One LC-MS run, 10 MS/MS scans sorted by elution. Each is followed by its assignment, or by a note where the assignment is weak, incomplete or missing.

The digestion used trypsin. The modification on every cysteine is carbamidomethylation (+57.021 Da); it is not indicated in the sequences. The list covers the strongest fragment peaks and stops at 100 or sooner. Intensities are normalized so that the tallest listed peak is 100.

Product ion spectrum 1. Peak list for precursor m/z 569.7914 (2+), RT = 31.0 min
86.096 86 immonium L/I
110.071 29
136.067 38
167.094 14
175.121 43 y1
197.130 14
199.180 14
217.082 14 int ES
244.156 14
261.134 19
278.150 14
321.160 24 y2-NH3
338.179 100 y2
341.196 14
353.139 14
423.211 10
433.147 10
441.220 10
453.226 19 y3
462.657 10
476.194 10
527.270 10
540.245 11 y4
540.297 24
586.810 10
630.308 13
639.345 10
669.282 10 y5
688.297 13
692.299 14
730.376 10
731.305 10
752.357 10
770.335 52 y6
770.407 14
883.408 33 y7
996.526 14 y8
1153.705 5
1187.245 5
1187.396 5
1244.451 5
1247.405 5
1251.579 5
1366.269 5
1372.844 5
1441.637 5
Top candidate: AAILTESDYR (99%)
Monoisotopic mass: 1137.5666 Da
Precursor mass error: +1.4 ppm

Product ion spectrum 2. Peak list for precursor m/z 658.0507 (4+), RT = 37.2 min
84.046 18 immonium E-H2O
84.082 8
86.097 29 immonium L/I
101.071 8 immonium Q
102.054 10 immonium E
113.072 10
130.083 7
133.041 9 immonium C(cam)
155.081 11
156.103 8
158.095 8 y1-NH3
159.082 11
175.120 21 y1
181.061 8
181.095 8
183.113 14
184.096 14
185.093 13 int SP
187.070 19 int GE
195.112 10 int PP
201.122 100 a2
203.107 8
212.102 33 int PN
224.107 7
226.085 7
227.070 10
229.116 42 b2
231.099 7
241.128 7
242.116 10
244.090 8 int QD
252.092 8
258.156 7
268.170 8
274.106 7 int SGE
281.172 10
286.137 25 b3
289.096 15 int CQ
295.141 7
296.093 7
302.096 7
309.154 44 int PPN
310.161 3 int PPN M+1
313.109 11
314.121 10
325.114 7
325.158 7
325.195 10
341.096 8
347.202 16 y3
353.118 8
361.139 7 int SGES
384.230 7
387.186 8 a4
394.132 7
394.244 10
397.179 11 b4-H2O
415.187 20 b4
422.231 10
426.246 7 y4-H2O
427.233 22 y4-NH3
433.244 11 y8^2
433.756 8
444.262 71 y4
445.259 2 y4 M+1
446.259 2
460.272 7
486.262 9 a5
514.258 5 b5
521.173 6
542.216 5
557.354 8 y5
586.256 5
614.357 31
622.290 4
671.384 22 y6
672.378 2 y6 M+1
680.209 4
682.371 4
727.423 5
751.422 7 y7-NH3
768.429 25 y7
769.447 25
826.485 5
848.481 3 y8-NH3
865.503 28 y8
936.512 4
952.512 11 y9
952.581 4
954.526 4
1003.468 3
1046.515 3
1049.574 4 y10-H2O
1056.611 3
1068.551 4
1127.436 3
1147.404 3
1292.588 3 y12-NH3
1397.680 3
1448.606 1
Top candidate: DLGEVSGESCQASNQDSPPNIPTAR (99%)
Monoisotopic mass: 2628.1722 Da
Precursor mass error: +0.6 ppm

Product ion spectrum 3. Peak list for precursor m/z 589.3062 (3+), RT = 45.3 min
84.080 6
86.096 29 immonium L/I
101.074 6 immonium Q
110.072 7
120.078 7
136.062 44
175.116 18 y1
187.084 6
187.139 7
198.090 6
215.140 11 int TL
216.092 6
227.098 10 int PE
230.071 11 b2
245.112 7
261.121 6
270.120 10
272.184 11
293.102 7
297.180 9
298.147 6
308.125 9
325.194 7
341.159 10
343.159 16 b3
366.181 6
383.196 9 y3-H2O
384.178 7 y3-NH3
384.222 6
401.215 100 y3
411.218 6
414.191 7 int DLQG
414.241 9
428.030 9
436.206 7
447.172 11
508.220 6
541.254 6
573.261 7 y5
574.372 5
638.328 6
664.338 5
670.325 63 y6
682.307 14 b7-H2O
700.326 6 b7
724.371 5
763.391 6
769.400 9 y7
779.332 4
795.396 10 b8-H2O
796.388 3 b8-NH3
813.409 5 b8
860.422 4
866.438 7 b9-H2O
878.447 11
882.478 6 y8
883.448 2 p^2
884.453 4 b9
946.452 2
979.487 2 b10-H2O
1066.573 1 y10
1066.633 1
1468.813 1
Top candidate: NDLQGATLAIVPGDPER (99%)
Monoisotopic mass: 1764.9006 Da
Precursor mass error: -2.2 ppm

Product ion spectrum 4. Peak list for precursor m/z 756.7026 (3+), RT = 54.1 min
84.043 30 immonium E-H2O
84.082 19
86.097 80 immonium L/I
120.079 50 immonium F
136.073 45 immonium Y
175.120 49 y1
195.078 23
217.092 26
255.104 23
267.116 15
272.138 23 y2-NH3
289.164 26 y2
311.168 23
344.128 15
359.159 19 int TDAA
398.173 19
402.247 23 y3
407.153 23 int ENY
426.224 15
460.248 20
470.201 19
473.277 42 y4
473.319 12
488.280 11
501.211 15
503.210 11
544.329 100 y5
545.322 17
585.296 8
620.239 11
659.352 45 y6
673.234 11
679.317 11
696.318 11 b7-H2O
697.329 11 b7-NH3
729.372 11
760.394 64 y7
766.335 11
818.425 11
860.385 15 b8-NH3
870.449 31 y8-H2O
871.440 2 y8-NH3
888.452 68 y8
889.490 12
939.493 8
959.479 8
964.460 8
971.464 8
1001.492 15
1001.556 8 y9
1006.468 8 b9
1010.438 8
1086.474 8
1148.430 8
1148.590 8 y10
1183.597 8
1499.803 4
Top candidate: SGLNVENYENFIQTDAAINR (99%)
Monoisotopic mass: 2267.0818 Da
Precursor mass error: +1.8 ppm

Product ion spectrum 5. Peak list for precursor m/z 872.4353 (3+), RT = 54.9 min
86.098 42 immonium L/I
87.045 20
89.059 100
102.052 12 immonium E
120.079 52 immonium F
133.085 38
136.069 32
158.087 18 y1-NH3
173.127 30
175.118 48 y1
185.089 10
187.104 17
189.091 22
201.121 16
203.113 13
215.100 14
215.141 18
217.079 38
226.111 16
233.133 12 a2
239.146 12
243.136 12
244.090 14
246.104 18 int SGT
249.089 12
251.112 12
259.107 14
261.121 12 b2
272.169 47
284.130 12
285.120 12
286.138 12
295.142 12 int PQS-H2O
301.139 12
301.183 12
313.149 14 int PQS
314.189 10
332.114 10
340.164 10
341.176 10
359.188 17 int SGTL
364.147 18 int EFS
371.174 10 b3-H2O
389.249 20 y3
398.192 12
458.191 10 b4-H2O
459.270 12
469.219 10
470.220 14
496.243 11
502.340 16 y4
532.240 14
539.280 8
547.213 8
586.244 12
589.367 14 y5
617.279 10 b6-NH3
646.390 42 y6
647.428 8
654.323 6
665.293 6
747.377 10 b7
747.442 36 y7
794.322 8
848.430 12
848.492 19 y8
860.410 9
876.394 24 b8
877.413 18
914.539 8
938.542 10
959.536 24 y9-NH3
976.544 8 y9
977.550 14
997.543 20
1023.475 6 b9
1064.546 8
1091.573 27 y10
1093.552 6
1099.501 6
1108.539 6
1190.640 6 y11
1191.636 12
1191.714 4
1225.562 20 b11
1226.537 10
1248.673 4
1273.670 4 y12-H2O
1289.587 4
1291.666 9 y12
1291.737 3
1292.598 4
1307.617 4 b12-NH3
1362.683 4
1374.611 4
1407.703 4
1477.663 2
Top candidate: YPQSGTLEFSDVTVDQTTGSITLR (99%)
Monoisotopic mass: 2614.2762 Da
Precursor mass error: +3.0 ppm

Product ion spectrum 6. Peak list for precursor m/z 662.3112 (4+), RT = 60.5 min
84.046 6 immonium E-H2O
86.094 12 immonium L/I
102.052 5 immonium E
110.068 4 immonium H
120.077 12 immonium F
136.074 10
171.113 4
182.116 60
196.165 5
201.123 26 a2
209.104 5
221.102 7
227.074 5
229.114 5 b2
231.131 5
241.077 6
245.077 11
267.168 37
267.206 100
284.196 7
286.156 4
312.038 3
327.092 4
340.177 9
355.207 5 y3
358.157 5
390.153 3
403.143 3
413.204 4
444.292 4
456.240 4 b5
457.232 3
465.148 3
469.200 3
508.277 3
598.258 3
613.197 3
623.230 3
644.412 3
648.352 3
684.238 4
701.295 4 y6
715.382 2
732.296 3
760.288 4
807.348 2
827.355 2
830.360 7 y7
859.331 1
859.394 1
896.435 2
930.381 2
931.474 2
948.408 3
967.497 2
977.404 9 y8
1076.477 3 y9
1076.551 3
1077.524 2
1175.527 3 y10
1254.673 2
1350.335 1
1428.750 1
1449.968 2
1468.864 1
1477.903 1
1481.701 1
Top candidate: DIVAGIASEEEDEIVVFEGCEHAK (90%)
Monoisotopic mass: 2645.2167 Da
Precursor mass error: -0.4 ppm

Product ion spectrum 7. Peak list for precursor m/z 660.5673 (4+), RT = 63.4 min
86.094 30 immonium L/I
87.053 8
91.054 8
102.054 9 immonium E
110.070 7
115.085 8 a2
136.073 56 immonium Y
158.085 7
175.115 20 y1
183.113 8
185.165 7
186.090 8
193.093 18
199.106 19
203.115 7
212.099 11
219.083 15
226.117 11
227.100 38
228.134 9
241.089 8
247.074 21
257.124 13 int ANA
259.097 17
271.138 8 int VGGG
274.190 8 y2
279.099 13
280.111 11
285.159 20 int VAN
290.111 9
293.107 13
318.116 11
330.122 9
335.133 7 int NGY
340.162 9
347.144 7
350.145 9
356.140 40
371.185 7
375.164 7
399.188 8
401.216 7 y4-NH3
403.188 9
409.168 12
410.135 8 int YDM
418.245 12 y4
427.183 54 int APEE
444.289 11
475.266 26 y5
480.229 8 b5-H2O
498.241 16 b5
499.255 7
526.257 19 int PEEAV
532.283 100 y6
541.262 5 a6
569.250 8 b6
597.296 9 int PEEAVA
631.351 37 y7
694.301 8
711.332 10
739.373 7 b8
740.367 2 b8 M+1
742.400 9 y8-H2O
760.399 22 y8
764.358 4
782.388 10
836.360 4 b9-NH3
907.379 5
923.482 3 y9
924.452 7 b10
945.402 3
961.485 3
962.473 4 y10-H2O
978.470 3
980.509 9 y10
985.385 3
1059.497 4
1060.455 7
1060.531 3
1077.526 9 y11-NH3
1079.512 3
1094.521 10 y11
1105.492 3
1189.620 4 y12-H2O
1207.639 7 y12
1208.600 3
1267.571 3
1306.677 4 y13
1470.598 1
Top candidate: AAPEEAVANAYDMVINGYEVGGGSVR (99%)
Monoisotopic mass: 2638.2333 Da
Precursor mass error: +2.6 ppm

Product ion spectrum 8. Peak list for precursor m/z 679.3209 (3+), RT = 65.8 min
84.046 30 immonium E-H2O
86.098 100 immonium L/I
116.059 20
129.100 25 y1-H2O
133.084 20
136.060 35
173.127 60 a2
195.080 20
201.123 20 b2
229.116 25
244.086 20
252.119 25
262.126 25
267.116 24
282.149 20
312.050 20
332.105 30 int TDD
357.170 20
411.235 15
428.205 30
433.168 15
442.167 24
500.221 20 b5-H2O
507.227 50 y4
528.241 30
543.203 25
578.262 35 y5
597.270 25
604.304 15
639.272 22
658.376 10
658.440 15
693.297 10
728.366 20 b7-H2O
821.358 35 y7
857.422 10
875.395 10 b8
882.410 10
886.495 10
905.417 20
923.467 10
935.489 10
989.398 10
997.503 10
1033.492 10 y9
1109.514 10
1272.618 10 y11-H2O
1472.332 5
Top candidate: SLTTDDIEQVLDQAMNDK (90%)
Monoisotopic mass: 2034.9416 Da
Precursor mass error: -0.3 ppm

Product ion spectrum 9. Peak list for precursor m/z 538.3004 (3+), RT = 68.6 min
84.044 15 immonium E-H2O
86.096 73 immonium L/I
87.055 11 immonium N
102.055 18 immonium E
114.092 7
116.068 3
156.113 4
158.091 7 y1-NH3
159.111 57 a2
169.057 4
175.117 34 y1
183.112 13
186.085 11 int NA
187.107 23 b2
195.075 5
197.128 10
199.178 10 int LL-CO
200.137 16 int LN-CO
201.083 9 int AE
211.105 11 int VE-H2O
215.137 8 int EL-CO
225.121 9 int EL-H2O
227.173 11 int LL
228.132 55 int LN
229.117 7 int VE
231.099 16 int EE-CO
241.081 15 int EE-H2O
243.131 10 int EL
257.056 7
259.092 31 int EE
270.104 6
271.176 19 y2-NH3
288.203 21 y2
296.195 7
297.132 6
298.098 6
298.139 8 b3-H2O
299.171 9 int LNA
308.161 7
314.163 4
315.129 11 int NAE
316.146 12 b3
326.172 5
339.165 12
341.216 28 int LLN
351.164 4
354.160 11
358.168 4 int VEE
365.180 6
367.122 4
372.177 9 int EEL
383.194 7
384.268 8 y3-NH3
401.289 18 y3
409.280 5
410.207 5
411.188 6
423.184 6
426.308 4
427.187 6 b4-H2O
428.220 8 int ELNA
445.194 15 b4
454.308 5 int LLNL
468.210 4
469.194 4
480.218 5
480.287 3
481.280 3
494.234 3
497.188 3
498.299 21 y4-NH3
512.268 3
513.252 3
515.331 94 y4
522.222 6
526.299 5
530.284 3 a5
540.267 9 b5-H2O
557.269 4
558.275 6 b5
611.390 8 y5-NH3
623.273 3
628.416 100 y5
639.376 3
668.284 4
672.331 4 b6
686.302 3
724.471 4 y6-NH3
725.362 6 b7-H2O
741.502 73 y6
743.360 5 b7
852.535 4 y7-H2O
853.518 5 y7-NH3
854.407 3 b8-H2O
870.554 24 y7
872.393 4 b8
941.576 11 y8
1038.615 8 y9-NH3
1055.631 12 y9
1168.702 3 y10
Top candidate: SVEELNAELLNLLR (99%)
Monoisotopic mass: 1611.8832 Da
Precursor mass error: -2.4 ppm

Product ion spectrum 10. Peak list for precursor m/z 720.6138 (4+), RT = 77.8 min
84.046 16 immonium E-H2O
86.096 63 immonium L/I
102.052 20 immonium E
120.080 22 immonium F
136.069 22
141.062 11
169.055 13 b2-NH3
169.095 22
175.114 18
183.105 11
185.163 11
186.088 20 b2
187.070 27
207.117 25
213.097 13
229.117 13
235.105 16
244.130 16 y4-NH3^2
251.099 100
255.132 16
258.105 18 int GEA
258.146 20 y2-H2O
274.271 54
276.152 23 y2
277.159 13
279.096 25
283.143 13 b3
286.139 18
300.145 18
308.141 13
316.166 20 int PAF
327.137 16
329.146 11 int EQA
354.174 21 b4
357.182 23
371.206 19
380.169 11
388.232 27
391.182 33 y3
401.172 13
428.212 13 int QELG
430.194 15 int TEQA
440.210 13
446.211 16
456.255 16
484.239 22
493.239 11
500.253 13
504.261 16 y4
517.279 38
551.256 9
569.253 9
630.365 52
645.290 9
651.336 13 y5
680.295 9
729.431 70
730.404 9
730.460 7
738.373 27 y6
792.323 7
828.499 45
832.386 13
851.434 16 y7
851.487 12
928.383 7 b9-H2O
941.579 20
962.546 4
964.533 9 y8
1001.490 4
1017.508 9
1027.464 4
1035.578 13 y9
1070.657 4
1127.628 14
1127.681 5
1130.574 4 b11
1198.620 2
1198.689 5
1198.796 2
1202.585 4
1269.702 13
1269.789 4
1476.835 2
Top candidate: ANPAFSTEQAIQELGTGEALISFLDEK (45%); or ANPAFSTEQAIQELGTGEALLSFLDEK (45%)